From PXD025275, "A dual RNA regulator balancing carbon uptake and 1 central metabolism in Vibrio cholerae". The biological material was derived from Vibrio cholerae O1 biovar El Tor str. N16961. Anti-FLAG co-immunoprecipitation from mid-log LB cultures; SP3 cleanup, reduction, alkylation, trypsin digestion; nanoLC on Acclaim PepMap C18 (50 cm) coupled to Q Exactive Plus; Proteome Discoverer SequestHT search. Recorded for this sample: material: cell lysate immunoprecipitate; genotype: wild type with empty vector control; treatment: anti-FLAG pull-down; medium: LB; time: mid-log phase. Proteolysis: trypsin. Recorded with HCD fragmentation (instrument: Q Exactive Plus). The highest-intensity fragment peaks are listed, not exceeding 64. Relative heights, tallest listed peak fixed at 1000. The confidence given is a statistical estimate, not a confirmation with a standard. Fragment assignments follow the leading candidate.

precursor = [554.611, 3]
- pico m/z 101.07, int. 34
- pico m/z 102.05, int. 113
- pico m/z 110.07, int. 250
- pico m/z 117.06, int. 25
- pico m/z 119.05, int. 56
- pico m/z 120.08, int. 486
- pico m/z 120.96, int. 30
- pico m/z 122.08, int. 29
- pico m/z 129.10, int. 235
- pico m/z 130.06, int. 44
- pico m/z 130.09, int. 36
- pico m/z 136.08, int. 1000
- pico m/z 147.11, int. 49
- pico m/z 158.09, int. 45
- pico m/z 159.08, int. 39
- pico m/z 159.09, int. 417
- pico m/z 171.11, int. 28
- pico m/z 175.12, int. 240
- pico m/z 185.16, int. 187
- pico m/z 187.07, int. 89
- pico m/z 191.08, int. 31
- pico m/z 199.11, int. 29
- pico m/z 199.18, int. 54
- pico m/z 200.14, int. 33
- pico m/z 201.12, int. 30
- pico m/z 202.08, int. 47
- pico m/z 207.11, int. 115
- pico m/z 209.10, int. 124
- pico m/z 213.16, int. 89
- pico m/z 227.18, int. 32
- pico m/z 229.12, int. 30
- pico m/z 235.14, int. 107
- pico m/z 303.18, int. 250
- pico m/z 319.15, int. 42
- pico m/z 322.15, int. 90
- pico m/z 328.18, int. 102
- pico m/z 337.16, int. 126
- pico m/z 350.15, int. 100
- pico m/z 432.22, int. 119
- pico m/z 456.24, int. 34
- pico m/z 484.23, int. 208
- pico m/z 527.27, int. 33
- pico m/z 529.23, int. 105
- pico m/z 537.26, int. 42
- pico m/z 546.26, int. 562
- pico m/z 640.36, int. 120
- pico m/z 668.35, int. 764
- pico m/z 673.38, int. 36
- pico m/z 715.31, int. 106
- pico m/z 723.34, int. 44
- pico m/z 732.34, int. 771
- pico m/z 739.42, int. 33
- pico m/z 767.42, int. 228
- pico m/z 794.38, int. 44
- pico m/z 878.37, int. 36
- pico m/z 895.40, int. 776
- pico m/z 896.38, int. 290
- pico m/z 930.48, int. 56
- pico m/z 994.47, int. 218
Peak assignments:
m/z 136.08: imm(Y)
m/z 895.40: y6
m/z 732.34: y5
m/z 668.35: b6
m/z 546.26: y4
m/z 120.08: imm(F)
m/z 159.09: imm(W)
m/z 303.18: y2
m/z 110.07: imm(H)
m/z 175.12: y1
m/z 767.42: b7
m/z 994.47: y7
m/z 484.23: b4
m/z 185.16: internal IV-CO
m/z 337.16: b3
m/z 209.10: b2
m/z 640.36: a6
m/z 432.22: y3
m/z 102.05: imm(E)
m/z 715.31: y5-NH3
m/z 529.23: y4-NH3
m/z 350.15: internal YW
m/z 322.15: internal YW-CO
m/z 213.16: internal IV
m/z 930.48: b8
m/z 158.09: y1-NH3
m/z 319.15: b3-H2O
m/z 537.26: b5-H2O
m/z 878.37: y6-NH3
m/z 456.24: a4
m/z 101.07: imm(Q)
Rank 1: HAQFAIVYWNEQR
Conf.: secure
Mods: none
Theoretical neutral mass: 1660.8110 Da
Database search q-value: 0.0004
Source protein: DUF3549 domain-containing protein (VC_0886, Q9KTL6)
Location: 52-64
Taxon: Vibrio cholerae